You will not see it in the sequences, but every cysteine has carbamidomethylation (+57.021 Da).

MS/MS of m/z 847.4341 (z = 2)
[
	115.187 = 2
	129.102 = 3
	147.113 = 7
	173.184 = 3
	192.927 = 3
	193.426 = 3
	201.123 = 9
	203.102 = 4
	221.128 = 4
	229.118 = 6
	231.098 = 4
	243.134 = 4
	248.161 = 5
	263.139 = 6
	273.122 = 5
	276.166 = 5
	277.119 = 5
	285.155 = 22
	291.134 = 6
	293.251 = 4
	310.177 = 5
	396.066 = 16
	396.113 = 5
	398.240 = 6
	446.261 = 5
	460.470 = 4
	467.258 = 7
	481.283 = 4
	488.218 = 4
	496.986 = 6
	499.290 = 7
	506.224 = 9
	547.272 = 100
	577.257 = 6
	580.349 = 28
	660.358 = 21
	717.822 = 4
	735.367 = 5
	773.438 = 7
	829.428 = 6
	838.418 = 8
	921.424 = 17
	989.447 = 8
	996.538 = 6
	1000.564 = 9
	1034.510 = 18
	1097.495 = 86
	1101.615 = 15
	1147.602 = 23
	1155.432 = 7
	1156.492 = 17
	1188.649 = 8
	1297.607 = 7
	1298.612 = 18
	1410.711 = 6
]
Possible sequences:
- (ac)-TFNTSTGGLLLPSDTK (0.99)
Modifications: acetylation on the N-terminus
Error: -2.0 ppm
Intensity explained: 42%
Cleavages seen: 9 of 15
Annotation:
y1-H2O 129.102
y1 147.113
y2 248.161
a2 263.139
b2-H2O 273.122
b2 291.134
b4-H2O 488.218
b4 506.224
y5 547.272
y6 660.358
y7 773.438
b9 921.424
y10 1000.564
b10 1034.510
y11 1101.615
b11 1147.602
y12 1188.649

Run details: This one is from Homo sapiens. The proteins underwent trypsin digestion. MS/MS fragmentation: HCD.